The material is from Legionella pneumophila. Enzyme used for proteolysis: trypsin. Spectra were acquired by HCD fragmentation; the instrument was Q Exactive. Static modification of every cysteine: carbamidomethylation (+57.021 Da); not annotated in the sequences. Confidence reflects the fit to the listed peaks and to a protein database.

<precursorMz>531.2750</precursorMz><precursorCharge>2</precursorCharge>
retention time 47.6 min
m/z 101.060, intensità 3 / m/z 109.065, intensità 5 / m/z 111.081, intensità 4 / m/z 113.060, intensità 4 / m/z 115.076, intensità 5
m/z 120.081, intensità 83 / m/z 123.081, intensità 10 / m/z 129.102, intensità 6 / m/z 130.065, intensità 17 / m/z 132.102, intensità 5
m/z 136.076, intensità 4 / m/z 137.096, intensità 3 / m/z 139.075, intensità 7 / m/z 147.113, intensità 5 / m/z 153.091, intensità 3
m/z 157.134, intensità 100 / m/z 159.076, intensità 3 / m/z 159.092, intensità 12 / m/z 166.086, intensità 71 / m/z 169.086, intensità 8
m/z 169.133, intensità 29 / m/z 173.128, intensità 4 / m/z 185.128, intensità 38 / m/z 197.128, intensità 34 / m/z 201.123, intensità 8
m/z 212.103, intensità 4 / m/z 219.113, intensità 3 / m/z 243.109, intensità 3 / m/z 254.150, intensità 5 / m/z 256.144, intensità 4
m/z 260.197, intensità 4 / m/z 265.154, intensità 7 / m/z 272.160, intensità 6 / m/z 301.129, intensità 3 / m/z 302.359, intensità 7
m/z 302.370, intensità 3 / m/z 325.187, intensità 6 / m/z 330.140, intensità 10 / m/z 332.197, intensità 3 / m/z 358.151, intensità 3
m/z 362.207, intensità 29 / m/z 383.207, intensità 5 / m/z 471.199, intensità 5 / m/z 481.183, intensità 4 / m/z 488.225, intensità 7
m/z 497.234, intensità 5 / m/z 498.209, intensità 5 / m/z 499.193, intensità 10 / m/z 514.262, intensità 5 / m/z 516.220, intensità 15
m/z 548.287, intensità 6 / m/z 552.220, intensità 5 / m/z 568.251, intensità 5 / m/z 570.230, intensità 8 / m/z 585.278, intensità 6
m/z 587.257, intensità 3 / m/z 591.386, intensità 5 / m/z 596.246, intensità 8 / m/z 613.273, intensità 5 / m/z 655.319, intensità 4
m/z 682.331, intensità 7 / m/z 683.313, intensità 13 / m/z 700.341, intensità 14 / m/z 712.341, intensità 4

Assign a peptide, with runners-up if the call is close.
* AISAGNWPVF | almost certain, 99%

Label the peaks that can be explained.
ion	m/z
a2+	157.134
imm. F	120.081
y1+	166.086
b2+	185.128
int(PV)	197.128
int(PV-CO)	169.133
y3+	362.207
b7+	700.341
b7-NH3+	683.313
imm. W	159.092
int(SAGN)	330.140
int(IS)	201.123
y2+	265.154
b7-H2O+	682.331
b4-H2O+	325.187
y4+	548.287
b3+	272.160
b3-H2O+	254.150
int(WPV)	383.207
b6+	514.262
b6-NH3+	497.234
int(IS-CO)	173.128
int(SA)	159.076
int(AGN)	243.109
int(GNW)	358.151
int(NW)	301.129

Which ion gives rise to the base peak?
That peak, m/z 157.134, is a2+: the first 2 residues (AI), charge 1+, minus CO.

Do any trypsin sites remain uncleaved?
Missed sites: 0.